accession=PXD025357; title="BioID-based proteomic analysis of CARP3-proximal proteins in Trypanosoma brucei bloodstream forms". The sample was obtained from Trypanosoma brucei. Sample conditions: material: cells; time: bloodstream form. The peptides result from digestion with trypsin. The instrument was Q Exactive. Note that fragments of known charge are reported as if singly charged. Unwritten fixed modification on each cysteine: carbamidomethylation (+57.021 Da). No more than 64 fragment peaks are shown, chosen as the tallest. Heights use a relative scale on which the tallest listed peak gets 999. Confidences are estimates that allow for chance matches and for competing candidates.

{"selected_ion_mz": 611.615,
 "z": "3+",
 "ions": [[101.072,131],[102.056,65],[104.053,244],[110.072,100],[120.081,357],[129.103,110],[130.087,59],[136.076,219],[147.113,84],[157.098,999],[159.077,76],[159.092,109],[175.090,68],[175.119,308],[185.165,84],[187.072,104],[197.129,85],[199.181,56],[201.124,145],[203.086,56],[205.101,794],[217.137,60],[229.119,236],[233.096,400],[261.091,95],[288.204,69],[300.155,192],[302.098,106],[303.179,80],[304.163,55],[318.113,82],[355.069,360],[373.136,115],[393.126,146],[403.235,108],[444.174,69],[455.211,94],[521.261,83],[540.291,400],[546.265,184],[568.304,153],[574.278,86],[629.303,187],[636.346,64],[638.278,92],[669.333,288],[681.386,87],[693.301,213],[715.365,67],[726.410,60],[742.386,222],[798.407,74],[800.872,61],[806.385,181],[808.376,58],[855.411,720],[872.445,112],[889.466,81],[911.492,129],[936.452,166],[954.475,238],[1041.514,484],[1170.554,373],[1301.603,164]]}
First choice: TMLDAMESVWEHVER
Reliability: near certain, 99%
PTMs: none
Chemical formula: C78H121N21O26S2
Calculated monoisotopic mass: 1831.8233 Da
Intensity explained: 52%
Cleavages seen: 11 of 14
Protein: Monoglyceride lipase, putative (Tb04.1D20.80, Q57Y40)
Residues: 229-243
Protein's organism: Trypanosoma brucei
Observed mass: 1831.823 Da
Peaks accounted for:
mz,ion
102.056,immonium E
104.053,immonium M
110.072,immonium H
159.077,internal-DA-CO
159.092,immonium W
175.090,internal-AM-CO
175.119,y1
187.072,internal-DA
201.124,internal-LD-CO
203.086,internal-AM
205.101,a2
229.119,internal-LD
233.096,b2
261.091,internal-ME
300.155,internal-LDA
304.163,y2
318.113,internal-DAM
403.235,y3
521.261,y8^2
540.291,y4
669.333,y5
800.872,y13^2
855.411,y6
954.475,y7
1041.514,y8
1170.554,y9
1301.603,y10